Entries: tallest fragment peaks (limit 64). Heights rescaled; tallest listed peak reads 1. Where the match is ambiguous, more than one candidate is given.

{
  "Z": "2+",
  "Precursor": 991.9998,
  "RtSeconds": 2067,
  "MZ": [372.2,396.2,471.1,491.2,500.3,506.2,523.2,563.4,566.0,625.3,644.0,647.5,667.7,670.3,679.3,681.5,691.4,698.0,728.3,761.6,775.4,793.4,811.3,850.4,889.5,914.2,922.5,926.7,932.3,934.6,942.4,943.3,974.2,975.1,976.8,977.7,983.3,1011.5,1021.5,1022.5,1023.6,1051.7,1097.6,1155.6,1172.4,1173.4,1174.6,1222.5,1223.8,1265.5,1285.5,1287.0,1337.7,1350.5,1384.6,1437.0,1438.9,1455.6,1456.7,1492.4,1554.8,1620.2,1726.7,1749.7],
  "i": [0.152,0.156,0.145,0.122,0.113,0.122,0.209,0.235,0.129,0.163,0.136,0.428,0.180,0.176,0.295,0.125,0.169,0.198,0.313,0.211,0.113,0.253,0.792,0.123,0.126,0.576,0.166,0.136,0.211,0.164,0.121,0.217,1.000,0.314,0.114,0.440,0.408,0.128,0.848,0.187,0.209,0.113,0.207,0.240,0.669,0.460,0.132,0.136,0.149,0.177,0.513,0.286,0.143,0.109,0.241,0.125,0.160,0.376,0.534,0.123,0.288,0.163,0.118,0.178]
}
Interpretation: GVAGGSVAVLC[Trioxidation]PYNRKESK 0.90
Elemental formula: C83H139N25O29S; Calculated monoisotopic mass: 1981.9891 Da; Bonds covered: 12 of 18; Protein match: Polymeric immunoglobulin receptor (PIGR, P01833); Residues: 361-379; Protein's organism: Homo sapiens; Residues whose order the peaks leave open: G1-V2, A3-G4, G5-S6, P12-Y13, K16-E17, S18-K19
Fragment matches: y4 (491.2); y5 (647.5); y8 (1021.5); y9 (1172.4); y10 (1285.5); y11 (1384.6); y12 (1455.6); y12++ (728.3); y13 (1554.8); y15++ (850.4); y17++ (914.2); b13 (1222.5); b17 (1749.7); b10-H2O (793.4); a9 (670.3); b10 or b16++ (811.3); prec-H2O++ (983.3); y8 iso1 (1022.5); y9 iso1 (1173.4)

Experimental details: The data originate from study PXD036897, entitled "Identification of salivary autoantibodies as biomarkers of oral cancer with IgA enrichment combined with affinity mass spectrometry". Sample origin: Homo sapiens. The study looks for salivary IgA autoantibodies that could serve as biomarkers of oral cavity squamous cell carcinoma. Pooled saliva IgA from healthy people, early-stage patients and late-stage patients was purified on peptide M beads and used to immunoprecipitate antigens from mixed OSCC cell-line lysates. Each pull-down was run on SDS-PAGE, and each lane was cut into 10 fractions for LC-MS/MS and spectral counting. Conditions of this sample: run type: fraction series; strain: OECM-1 and SCC4 cell lysate (mixed); material: antigens immunoprecipitated with salivary IgA; treatment: pull-down with pooled salivary IgA (peptide M beads); extract: SDS-PAGE in-gel tryptic digest; fraction: gel slice 04. Proteolysis: trypsin. The fragmentation method was CID, and the measurements were made on LTQ Orbitrap XL. Fragment masses are of low resolution, good to about 0.5 m/z.